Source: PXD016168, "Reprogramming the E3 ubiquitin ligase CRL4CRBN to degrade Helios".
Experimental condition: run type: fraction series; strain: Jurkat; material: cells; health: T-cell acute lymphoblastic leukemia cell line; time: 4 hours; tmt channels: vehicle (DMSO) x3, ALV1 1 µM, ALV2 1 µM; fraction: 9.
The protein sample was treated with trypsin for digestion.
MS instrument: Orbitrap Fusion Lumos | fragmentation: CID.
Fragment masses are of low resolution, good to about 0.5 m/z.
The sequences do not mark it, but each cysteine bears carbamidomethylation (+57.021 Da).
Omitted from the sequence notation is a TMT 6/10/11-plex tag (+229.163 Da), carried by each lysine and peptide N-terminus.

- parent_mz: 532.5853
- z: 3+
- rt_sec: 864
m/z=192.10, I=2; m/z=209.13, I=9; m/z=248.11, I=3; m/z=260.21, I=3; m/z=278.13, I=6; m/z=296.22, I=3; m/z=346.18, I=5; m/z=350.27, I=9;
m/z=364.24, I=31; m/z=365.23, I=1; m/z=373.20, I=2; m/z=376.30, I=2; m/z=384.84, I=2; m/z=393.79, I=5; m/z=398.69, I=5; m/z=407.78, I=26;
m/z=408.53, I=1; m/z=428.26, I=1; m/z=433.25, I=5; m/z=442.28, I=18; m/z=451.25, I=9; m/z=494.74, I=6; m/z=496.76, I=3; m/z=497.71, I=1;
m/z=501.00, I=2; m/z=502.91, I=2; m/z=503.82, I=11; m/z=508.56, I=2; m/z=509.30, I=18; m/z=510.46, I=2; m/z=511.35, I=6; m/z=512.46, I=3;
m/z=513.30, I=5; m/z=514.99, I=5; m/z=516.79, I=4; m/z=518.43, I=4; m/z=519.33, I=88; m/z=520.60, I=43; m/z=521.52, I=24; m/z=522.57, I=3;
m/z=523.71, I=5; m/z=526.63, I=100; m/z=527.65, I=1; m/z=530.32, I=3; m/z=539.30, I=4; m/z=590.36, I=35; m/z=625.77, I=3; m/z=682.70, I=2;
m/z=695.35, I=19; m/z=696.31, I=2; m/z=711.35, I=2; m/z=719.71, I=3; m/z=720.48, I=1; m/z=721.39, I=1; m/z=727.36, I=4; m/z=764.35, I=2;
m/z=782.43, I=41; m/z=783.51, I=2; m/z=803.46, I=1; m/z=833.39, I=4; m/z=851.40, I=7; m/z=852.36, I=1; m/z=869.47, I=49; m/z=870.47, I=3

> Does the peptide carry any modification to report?
None to report.

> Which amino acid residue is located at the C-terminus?
The residue is arginine (R).

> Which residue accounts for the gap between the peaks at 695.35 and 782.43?
The observed gap, 87.08, agrees with the residue mass of serine (S), 87.03.

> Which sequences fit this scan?
SSDAHSSWYNGR
Estimated confidence: 99%

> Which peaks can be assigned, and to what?
346.18 [y3], 509.30 [y4], 695.35 [y5], 782.43 [y6], 869.47 [y7], 503.82 [y8 2+], 539.30 [y9 2+], 519.33 [b3], 590.36 [b4], 727.36 [b5], 364.24 [b5 2+], 407.78 [b6 2+], 451.25 [b7 2+], 625.77 [b9 2+], 851.40 [y7-H2O], 442.28 [b7-H2O 2+], 376.30 [a2], 526.63 [prec-H2O 3+], 510.46 [y4 13C], 696.31 [y5 13C], 783.51 [y6 13C], 852.36 [y7-H2O 13C], 870.47 [y7 13C]

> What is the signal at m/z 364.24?
m/z 364.24 = b5 2+; the first 5 residues (SSDAH), charge 2+.

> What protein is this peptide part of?
RNA-binding motif protein, X-linked 2 (RBMX2, Q9Y388), residues 272 to 283.